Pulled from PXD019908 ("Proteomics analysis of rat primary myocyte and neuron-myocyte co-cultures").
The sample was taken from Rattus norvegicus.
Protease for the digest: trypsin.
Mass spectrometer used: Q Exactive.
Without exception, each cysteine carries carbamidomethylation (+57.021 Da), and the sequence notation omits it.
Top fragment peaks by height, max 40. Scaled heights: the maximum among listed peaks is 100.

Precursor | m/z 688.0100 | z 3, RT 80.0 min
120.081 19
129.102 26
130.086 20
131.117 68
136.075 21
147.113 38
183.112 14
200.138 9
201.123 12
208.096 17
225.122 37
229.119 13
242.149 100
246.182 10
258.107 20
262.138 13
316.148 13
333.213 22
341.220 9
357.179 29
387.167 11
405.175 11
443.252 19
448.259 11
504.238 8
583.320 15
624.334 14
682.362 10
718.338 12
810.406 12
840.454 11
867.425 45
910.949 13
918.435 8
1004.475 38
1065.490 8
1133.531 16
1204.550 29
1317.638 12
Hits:
* LQVEQFLAEHGGEYQSVK: firm, 99%
Calculated mass: 2061.0167 Da
Mass error: -4.1 ppm
Matched intensity: 72%
Protein match: Procollagen-lysine,2-oxoglutarate 5-dioxygenase 1 (Plod1, Q63321)
Residues: 332-349
Order taken from the database: L1-Q2, E4-F6, G12-E13, Y14-Q15
Explained peaks: 120.081 [immonium F]; 129.102 [y1-H2O]; 130.086 [y1-NH3]; 136.075 [immonium Y]; 147.113 [y1]; 201.123 [internal VE-CO]; 225.122 [b2-NH3]; 229.119 [internal VE]; 242.149 [b2]; 246.182 [y2]; 258.107 [internal EQ]; 333.213 [y3]; 341.220 [b3]; 357.179 [internal QVE]; 387.167 [internal EQF-H2O]; 405.175 [internal EQF]; 624.334 [y5]; 810.406 [y7]; 840.454 [b7-H2O]; 867.425 [y8]; 910.949 [y16++]; 1004.475 [y9]; 1133.531 [y10]; 1204.550 [y11]; 1317.638 [y12]